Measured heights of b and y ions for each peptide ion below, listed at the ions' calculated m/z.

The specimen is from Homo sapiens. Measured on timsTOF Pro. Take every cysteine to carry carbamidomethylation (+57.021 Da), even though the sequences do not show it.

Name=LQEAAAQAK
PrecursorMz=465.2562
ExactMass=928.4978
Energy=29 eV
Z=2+
m/e;Abundance;Ion
242.150;0.59;b2
346.208;0.55;y3
417.246;0.82;y4
488.283;0.64;y5
559.320;0.51;y6
688.362;0.63;y7
816.421;1.00;y8

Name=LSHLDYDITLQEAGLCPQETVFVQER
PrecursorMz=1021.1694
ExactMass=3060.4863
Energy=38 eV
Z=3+
m/e;Abundance;Ion
432.220;0.68;y3
531.289;0.37;y4
586.303;0.36;b10^2+
616.817;0.99;y10^2+
650.333;1.00;b11^2+
678.357;0.83;y5
696.832;0.67;y11^2+
714.854;0.62;b12^2+
750.372;0.72;b13^2+
753.375;0.81;y12^2+
778.883;0.83;b14^2+
817.404;0.91;y14^2+
835.425;0.73;b15^2+
844.384;0.46;b7
878.473;0.25;y7
915.441;0.57;b16^2+
1027.996;0.34;b18^2+
1143.041;0.64;b20^2+
1171.599;0.49;b10
1232.627;0.46;y10
1266.110;0.43;b22^2+
1315.644;0.53;b23^2+
1392.658;0.24;y11
1562.763;0.29;y13

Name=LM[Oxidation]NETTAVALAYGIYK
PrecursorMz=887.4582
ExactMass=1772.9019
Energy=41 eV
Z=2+
m/e;Abundance;Ion
261.127;0.60;b2
375.170;0.70;b3
480.282;1.00;y4
504.212;0.96;b4
605.260;0.57;b5
643.345;0.74;y5
714.382;0.68;y6
777.345;0.52;b7
827.466;0.45;y7
898.503;0.56;y8
997.572;0.57;y9
1060.534;0.37;b10
1169.656;0.33;y11
1270.704;0.62;y12

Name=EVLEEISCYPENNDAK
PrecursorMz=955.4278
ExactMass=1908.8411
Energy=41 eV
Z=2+
m/e;Abundance;Ion
342.202;0.55;b3
447.220;0.45;y4
471.245;0.70;b4
600.288;0.46;b5
690.305;0.42;y6
713.372;0.52;b6
787.358;1.00;y7
800.404;0.25;b7
950.421;0.86;y8
960.434;0.52;b8
1110.452;0.47;y9
1123.498;0.30;b9
1197.484;0.56;y10
1310.568;0.12;y11
1439.611;0.36;y12
1568.653;0.41;y13

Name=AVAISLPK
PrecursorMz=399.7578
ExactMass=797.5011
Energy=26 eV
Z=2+
m/e;Abundance;Ion
242.150;0.61;b3
244.166;0.58;y2
357.250;0.57;y3
444.282;0.69;y4
557.366;0.65;y5
628.403;1.00;y6
727.471;0.31;y7

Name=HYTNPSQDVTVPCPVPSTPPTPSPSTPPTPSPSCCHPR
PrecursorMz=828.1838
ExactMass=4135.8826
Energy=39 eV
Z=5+
m/e;Abundance;Ion
301.130;0.77;b2
402.177;0.58;b3
457.192;0.62;y7^2+
516.220;0.59;b4
521.733;0.83;b9^2+
549.234;0.68;y9^2+
569.261;0.61;y4
572.257;0.68;b10^2+
648.285;0.61;y11^2+
696.811;0.56;y12^2+
700.305;0.59;b6
750.333;0.41;b13^2+
816.324;0.26;y6
828.363;0.49;b7
839.377;0.49;y15^2+
913.377;0.44;y7
943.390;0.38;b8
981.943;0.49;y18^2+
1000.409;0.26;y8
1042.459;0.46;b9
1078.996;0.45;y20^2+
1097.462;0.30;y9
1143.506;0.32;b10
1198.509;0.13;y10
1221.562;1.00;y23^2+
1242.575;0.59;b11
1339.628;0.41;b12
1392.615;0.46;y12

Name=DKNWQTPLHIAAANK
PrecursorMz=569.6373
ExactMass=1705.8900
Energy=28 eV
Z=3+
m/e;Abundance;Ion
244.129;0.43;b2
332.193;0.47;y3
467.777;0.43;y9^2+
474.267;1.00;y5
587.351;0.35;y6
675.370;0.69;y12^2+
724.410;0.34;y7
773.358;0.41;b6
837.494;0.33;y8
934.547;0.40;y9
1035.595;0.05;y10

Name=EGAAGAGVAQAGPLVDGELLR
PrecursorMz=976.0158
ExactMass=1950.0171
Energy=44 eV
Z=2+
m/e;Abundance;Ion
386.167;0.72;b5
401.287;0.58;y3
457.204;0.40;b6
514.226;0.73;b7
530.330;0.84;y4
587.351;1.00;y5
613.294;0.47;b8
684.331;0.68;b9
702.378;0.55;y6
883.427;0.78;b11
940.448;0.66;b12
1011.583;0.50;y9
1068.605;0.15;y10
1139.642;0.42;y11
1267.700;0.38;y12
1338.738;0.22;y13
1494.828;0.41;y15

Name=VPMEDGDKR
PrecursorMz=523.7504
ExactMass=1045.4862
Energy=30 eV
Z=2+
m/e;Abundance;Ion
303.214;1.00;y2
475.262;0.59;y4
590.289;0.60;y5
719.332;0.57;y6
850.372;0.75;y7
947.425;0.56;y8

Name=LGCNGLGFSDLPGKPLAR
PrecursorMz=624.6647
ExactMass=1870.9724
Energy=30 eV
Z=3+
m/e;Abundance;Ion
445.186;0.37;b4
527.306;0.84;y10^2+
771.425;0.25;y15^2+
819.382;0.30;b8
851.441;1.00;y16^2+
879.951;0.54;y17^2+
906.414;0.42;b9
966.573;0.65;y9

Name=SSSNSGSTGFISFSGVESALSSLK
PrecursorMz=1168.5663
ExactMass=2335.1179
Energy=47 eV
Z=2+
m/e;Abundance;Ion
547.345;1.00;y5
705.414;0.97;y7
765.301;0.75;b9
990.547;0.54;y10
1224.647;0.23;y12
1311.679;0.54;y13